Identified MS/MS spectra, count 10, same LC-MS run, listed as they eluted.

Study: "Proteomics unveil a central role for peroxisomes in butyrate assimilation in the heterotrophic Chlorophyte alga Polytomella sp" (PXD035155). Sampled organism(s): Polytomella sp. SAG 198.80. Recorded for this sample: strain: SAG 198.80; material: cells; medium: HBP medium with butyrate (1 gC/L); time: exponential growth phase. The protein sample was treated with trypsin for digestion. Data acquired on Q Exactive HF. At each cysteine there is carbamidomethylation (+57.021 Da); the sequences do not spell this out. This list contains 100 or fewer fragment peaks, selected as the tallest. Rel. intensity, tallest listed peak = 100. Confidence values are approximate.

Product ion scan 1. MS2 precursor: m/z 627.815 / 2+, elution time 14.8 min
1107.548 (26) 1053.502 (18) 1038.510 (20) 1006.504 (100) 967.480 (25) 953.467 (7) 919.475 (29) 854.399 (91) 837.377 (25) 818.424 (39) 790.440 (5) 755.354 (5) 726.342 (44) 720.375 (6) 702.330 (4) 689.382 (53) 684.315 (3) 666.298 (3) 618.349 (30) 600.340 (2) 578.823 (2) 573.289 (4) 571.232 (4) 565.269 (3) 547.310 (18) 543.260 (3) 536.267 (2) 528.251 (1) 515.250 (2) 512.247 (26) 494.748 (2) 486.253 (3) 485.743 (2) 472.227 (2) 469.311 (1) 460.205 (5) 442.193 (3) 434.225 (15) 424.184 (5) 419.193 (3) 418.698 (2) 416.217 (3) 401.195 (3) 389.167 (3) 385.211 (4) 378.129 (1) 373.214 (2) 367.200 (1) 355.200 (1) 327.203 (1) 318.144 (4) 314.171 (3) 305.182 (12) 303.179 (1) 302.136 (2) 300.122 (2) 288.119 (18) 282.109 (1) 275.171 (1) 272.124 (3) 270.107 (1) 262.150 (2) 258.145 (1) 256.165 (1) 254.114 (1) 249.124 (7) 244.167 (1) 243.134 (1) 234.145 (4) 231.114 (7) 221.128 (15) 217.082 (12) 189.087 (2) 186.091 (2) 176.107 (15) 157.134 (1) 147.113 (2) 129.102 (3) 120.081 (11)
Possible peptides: {"FTSTEAALEASK": "99%"}
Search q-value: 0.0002
Matched peaks: y1 = 147.113, y2 = 234.145, y3 = 305.182, y4 = 434.225, y5 = 547.310, y6 = 618.349, y7 = 689.382, y8 = 818.424, y9 = 919.475, y10 = 1006.504, y11 = 1107.548, b2 = 249.124, y1-H2O = 129.102, y4-H2O = 416.217, y6-H2O = 600.340, y10-H2O 2+ = 494.748, b2-H2O = 231.114, b3-H2O = 318.144, b4-H2O = 419.193, a2 = 221.128, int. TS = 189.087, int. LE = 243.134, int. EAA-H2O = 254.114, int. AAL = 256.165, int. EAS-H2O = 270.107, int. EAA = 272.124, int. EAS = 288.119, int. TEA = 302.136, int. ALE = 314.171, int. EAAL = 385.211, int. STEA = 389.167, Imm-F = 120.081

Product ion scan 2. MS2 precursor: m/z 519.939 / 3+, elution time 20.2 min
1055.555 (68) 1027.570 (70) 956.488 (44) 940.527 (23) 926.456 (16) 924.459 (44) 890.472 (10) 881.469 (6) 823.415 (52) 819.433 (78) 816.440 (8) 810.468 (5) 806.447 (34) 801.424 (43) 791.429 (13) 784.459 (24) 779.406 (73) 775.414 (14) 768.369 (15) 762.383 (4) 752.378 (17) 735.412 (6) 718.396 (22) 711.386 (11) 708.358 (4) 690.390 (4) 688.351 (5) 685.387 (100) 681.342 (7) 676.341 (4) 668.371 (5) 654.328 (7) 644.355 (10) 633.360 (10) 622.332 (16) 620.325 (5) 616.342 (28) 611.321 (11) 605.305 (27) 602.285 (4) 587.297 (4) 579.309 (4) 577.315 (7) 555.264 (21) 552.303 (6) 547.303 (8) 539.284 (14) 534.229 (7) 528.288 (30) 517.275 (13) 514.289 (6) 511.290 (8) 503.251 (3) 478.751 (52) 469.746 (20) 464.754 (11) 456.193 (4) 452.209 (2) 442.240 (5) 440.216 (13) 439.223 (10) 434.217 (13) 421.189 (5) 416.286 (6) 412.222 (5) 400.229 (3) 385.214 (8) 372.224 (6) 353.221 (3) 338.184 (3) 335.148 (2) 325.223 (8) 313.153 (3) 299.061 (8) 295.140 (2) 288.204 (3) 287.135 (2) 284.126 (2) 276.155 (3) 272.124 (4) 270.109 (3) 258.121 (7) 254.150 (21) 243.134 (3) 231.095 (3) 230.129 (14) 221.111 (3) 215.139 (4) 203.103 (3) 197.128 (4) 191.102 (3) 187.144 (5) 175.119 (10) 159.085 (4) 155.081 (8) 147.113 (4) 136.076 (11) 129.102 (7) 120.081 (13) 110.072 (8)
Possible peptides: {"RLDGYLTHVPSQTA": "99%"}
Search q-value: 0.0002
Matched peaks: y2 = 191.102, y5 = 503.251, y11 2+ = 587.297, b3 = 385.214, b4 = 442.240, b5 = 605.305, b6 = 718.396, b7 = 819.433, b8 = 956.488, b8 2+ = 478.751, b9 = 1055.555, b9 2+ = 528.288, b11 2+ = 620.325, b7-H2O = 801.424, b8-H2O 2+ = 469.746, b11-H2O 2+ = 611.321, a6 = 690.390, a9 = 1027.570, precursor 2+ = 779.406, int. THV = 338.184, Imm-H = 110.072, Imm-Y = 136.076

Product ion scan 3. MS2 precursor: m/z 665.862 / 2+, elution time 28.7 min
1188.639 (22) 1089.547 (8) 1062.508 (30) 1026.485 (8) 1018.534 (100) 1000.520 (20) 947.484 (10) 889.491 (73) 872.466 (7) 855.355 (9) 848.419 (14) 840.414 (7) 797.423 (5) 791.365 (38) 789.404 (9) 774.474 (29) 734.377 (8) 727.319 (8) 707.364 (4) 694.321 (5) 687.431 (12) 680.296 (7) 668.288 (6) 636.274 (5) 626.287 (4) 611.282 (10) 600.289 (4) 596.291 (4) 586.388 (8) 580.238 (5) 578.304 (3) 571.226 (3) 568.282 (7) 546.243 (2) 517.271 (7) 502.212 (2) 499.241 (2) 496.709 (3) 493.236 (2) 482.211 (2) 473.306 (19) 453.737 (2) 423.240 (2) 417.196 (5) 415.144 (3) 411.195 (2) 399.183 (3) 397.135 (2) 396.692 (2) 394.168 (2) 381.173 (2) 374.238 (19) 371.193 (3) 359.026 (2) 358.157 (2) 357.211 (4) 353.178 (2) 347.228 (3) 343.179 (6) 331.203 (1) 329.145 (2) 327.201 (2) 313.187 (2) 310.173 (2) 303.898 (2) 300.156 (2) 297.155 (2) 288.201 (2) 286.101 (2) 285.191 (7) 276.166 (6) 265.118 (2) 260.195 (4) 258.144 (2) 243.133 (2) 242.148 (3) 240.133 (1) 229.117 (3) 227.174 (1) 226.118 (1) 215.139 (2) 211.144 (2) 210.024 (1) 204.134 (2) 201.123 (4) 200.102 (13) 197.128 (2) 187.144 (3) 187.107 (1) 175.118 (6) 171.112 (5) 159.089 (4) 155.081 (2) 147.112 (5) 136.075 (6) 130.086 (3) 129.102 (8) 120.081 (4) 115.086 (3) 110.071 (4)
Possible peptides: {"AAGLEDSTLVNLK": "99%"}
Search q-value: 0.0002
Matched peaks: y1 = 147.112, y2 = 260.195, y3 = 374.238, y4 = 473.306, y5 = 586.388, y6 = 687.431, y7 = 774.474, y8 = 889.491, y9 = 1018.534, y11 = 1188.639, b3 = 200.102, b4 = 313.187, y1-H2O = 129.102, y1-NH3 = 130.086, y3-NH3 = 357.211, y8-NH3 = 872.466, y9-H2O = 1000.520, b8-H2O = 727.319, b9-H2O = 840.414, a2 = 115.086, a4 = 285.191, int. GL = 171.112, int. TL-CO = 187.144, int. TL-H2O = 197.128, int. TL = 215.139, int. AGL = 242.148, int. LE = 243.133, int. GLE = 300.156, int. LVN = 327.201, int. LED = 358.157, int. AGLE = 371.193, int. DSTL = 417.196

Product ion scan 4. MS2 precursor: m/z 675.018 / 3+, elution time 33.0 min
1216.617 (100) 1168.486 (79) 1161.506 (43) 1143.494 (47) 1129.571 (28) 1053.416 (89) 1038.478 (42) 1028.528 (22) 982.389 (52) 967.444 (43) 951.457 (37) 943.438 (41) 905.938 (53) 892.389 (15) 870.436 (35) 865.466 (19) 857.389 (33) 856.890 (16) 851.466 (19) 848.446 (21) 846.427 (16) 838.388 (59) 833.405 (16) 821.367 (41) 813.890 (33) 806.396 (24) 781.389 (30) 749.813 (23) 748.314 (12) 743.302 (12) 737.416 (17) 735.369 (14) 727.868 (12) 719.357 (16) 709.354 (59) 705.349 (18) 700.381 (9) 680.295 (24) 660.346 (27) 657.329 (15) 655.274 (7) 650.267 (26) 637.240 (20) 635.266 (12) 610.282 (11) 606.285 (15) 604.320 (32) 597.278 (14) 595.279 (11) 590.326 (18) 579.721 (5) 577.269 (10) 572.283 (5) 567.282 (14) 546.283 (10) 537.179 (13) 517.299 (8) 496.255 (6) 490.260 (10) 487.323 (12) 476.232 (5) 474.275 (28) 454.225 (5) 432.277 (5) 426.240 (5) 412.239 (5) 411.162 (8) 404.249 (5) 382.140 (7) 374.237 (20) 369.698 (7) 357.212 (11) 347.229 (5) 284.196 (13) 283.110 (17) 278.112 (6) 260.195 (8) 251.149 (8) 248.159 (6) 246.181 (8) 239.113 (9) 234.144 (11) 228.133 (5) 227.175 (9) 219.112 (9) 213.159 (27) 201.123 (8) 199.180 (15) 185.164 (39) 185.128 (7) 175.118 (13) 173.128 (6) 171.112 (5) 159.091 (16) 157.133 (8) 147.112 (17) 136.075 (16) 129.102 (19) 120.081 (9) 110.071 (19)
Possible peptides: {"IVAIGDTHSTYQSYLNLK": "99%"}
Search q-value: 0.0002
Matched peaks: y1 = 147.112, y2 = 260.195, y3 = 374.237, y4 = 487.323, y6 = 737.416, y7 = 865.466, y8 = 1028.528, y9 = 1129.571, y10 = 1216.617, y12 2+ = 727.868, y14 2+ = 813.890, y15 2+ = 870.436, y16 2+ = 905.938, b2 = 213.159, b3 = 284.196, y1-H2O = 129.102, y3-NH3 = 357.212, y7-NH3 = 848.446, y12-NH3 2+ = 719.357, a2 = 185.164, int. GDTH = 411.162, Imm-H = 110.071, Imm-Y = 136.075

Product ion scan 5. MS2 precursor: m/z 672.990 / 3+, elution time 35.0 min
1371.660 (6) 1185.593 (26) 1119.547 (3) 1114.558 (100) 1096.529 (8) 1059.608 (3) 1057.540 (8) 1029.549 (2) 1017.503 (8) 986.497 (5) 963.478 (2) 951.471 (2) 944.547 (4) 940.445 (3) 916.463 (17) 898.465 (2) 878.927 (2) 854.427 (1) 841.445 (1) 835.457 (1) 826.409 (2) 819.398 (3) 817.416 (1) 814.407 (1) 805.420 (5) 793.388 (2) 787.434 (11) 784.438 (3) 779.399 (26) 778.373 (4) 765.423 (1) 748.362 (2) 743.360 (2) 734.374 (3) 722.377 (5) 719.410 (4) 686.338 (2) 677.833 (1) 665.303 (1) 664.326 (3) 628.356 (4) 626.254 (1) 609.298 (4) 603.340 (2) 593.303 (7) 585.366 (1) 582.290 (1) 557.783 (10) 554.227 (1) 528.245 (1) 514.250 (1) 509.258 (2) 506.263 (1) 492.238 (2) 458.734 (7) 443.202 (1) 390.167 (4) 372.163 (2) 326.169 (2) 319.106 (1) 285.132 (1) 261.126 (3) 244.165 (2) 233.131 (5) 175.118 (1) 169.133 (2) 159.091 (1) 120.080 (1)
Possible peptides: {"M[+15.9949]LEAANWAPTHGLSEAFR": "99%"}
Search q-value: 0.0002
Matched peaks: y1 = 175.118, y5 = 609.298, y6 = 722.377, y7 = 779.399, y8 = 916.463, y8 2+ = 458.734, y9 = 1017.503, y9 2+ = 509.258, y10 = 1114.558, y10 2+ = 557.783, y11 = 1185.593, y11 2+ = 593.303, y12 = 1371.660, y12 2+ = 686.338, y13 2+ = 743.360, y15 2+ = 814.407, y16 2+ = 878.927, b2 = 261.126, b3 = 390.167, b14 2+ = 748.362, y8-H2O = 898.465, y12-NH3 2+ = 677.833, b3-CH4SO = 326.169, b3-H2O = 372.163, b4-H2O = 443.202, b6-CH4SO = 582.290, a2 = 233.131, Imm-F = 120.080, Imm-W = 159.091

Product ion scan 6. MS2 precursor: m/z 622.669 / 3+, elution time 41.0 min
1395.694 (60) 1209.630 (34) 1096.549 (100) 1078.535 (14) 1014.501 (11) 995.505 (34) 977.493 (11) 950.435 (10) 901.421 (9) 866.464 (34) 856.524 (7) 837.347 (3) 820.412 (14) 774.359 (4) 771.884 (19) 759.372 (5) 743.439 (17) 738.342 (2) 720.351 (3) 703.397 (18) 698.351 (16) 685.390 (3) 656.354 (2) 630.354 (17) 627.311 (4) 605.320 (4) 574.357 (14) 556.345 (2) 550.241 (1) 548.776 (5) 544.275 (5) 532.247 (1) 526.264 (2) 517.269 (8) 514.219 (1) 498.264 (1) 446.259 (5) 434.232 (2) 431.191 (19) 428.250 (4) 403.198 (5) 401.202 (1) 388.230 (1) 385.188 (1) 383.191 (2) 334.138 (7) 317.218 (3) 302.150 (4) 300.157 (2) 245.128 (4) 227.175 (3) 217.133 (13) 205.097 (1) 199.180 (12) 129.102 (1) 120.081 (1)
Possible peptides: {"IIPFGEITEYEKEGLK": "99%"}
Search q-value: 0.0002
Matched peaks: y3 = 317.218, y4 = 446.259, y5 = 574.357, y6 = 703.397, y7 = 866.464, y8 = 995.505, y9 = 1096.549, y9 2+ = 548.776, y10 = 1209.630, y10 2+ = 605.320, y12 = 1395.694, y12 2+ = 698.351, y13 2+ = 771.884, y14 2+ = 820.412, b2 = 227.175, y1-H2O = 129.102, y4-H2O = 428.250, y5-H2O = 556.345, y6-H2O = 685.390, y8-H2O = 977.493, y9-H2O = 1078.535, a2 = 199.180, int. FG = 205.097, int. PF-CO = 217.133, int. PF = 245.128, int. GEI = 300.157, int. PFG = 302.150, int. FGE = 334.138, int. GEIT = 401.202, int. PFGE = 431.191, int. PFGEI = 544.275, Imm-F = 120.081

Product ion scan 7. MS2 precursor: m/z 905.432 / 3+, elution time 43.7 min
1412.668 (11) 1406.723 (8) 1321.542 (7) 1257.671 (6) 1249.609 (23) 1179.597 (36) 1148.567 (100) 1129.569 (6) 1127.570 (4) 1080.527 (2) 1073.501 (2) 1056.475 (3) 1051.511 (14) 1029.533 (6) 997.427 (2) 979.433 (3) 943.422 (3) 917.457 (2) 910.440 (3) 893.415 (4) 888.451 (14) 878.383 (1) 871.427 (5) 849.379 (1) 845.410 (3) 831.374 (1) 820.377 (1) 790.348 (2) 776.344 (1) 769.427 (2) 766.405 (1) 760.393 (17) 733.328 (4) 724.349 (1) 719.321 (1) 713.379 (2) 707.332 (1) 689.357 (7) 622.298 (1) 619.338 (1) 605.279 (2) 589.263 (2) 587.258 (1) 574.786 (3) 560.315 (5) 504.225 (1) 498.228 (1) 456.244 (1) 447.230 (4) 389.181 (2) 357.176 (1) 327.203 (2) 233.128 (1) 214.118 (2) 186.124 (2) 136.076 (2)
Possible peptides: {"NVLENPGWYTQYTPYQAEISQGR": "99%"}
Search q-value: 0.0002
Matched peaks: y4 = 447.230, y5 = 560.315, y6 = 689.357, y7 = 760.393, y8 = 888.451, y9 = 1051.511, y10 = 1148.567, y10 2+ = 574.786, y11 = 1249.609, y12 = 1412.668, b2 = 214.118, b3 = 327.203, b4 = 456.244, b8 = 910.440, b9 = 1073.501, y8-NH3 = 871.427, b7-NH3 = 707.332, b8-NH3 = 893.415, b9-NH3 = 1056.475, a2 = 186.124, int. LEN = 357.176, int. PYQ = 389.181, int. PGWY = 504.225, int. PYQAE = 589.263, int. PGWYTQ = 733.328, Imm-Y = 136.076

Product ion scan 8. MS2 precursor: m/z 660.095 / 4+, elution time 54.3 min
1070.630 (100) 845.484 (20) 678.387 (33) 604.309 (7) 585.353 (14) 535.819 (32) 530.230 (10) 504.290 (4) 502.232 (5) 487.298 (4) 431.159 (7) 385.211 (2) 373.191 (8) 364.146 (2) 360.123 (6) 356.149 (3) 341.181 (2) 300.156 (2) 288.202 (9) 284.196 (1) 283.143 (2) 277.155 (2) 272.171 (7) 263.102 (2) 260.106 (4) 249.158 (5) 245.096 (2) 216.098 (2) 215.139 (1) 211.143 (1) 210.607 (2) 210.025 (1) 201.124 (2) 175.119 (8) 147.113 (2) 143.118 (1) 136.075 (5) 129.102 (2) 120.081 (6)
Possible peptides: {"IYPM[+15.9949]DAVFDTLADVPKDILSNKR": "90%"}
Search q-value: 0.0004
Matched peaks: y1 = 175.119, y4 = 504.290, y7 = 845.484, y8 2+ = 487.298, y9 = 1070.630, y9 2+ = 535.819, y10 2+ = 585.353, y12 2+ = 678.387, b2 = 277.155, a2 = 249.158, int. LS = 201.124, int. TL = 215.139, int. PM[+15.9949] = 245.096, int. FD = 263.102, int. LAD = 300.156, int. PKD = 341.181, int. PM[+15.9949]D = 360.123, int. PM[+15.9949]DA = 431.159, int. PM[+15.9949]DAV = 530.230, Imm-F = 120.081, Imm-Y = 136.075

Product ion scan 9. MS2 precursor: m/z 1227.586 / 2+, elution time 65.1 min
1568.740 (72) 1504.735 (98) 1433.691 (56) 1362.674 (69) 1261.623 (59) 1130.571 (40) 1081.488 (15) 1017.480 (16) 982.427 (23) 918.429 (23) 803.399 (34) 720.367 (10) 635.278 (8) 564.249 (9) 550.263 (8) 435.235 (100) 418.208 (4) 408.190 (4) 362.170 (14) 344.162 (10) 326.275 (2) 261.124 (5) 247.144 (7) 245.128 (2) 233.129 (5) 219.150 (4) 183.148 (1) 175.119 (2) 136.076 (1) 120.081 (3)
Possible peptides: {"VFFPYTMAATMLVDM[+15.9949]GIDPYR": "90%"}
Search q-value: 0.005
Matched peaks: y1 = 175.119, y3 = 435.235, y4 = 550.263, y6 = 720.367, y8 = 982.427, y9 = 1081.488, y14 = 1568.740, b2 = 247.144, y3-NH3 = 418.208, y7-CH4SO = 803.399, y8-CH4SO = 918.429, y11-CH4SO = 1261.623, y12-CH4SO = 1362.674, y14-CH4SO = 1504.735, a2 = 219.150, int. PYT-H2O = 344.162, int. PYT = 362.170, int. FPY = 408.190, int. PYTMA = 564.249, Imm-F = 120.081, Imm-Y = 136.076

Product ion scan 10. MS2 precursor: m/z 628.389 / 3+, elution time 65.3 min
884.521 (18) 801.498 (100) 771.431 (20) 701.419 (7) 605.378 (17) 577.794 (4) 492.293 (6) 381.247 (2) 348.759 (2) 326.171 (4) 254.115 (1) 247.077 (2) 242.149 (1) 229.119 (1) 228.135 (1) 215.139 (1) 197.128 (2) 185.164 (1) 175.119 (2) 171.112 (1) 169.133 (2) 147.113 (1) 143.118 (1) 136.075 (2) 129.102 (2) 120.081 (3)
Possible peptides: {"GFKPLDILVVPVIGIFR": "90%"}
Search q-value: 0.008
Matched peaks: y1 = 175.119, y4 = 492.293, y5 = 605.378, y7 = 801.498, b7 = 771.431, b8 = 884.521, int. IG-CO = 143.118, int. VP-CO = 169.133, int. IG = 171.112, int. VP = 197.128, int. LD = 229.119, int. PLD = 326.171, Imm-F = 120.081